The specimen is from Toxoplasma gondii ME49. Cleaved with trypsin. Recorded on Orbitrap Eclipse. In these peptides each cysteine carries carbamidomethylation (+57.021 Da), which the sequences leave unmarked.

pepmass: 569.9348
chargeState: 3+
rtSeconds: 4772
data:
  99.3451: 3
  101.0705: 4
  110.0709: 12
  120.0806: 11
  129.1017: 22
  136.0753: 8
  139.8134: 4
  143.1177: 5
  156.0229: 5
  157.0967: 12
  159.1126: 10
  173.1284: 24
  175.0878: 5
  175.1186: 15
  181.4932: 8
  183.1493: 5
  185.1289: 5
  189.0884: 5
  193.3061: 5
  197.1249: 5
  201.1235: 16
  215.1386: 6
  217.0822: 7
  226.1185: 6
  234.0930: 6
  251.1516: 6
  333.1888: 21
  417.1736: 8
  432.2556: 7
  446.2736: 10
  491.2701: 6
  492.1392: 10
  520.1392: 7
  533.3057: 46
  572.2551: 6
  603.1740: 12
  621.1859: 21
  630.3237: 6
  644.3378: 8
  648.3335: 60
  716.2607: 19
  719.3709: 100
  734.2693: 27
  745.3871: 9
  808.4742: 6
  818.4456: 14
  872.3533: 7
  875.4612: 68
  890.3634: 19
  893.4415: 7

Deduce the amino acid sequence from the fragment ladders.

Precursor record: m/z 569.9348 | charge 3+ | neutral mass 1706.783 Da.

y series, read from the C-terminus, starting from water plus a proton (19.018):
y1 175.1186: +156.1008 = R
y3 333.1888: +158.0702 = a gap (could be A + S, or G + T, in either order)
y4 446.2736: +113.0848 = L/I
y5 533.3057: +87.0321 = S
y6 648.3335: +115.0278 = D
y7 719.3709: +71.0374 = A
y8 818.4456: +99.0747 = V
y9 875.4612: +57.0156 = G
Intact peptide (MH+) less the final y ion: 832.33 = unidentified residues

b-ion ladder, read starting at the N-terminus, from a single proton (1.007):
b ion 492.1392: +491.1319 = unidentified residues
b ion 621.1859: +129.0467 = E
b ion 734.2693: +113.0834 = L/I
b ion 890.3634: +156.0941 = a gap (could be R, or G + V, in either order)

Across the two ladders, b 734.2693 to the complement of y 875.4612: 99.07 = V

Together the steps give [491.1319]ELVGVADSL[158.0702]R, with each open stretch written as its mass. Any L could be I.

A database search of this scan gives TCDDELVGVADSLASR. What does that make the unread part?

491.1319: TC(cam)DD, 491.132 by calculation
158.0702: AS, 158.069 by calculation
Its calculated mass is 1706.778 Da, and the precursor gives 1706.783.

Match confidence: high, 99%
Fragment ions: 129.1017 -> VG-CO internal, 157.0967 -> VG internal, 173.1284 -> SL-CO internal, 175.1186 -> y1, 185.1289 -> LA internal, 201.1235 -> SL internal, 234.0930 -> a2, 333.1888 -> y3, 446.2736 -> y4, 492.1392 -> b4, 520.1392 -> CDDE internal, 533.3057 -> y5, 603.1740 -> b5-H2O, 621.1859 -> b5, 630.3237 -> y6-H2O, 648.3335 -> y6, 716.2607 -> b6-H2O, 719.3709 -> y7, 734.2693 -> b6, 818.4456 -> y8, 872.3533 -> b8-H2O, 875.4612 -> y9, 890.3634 -> b8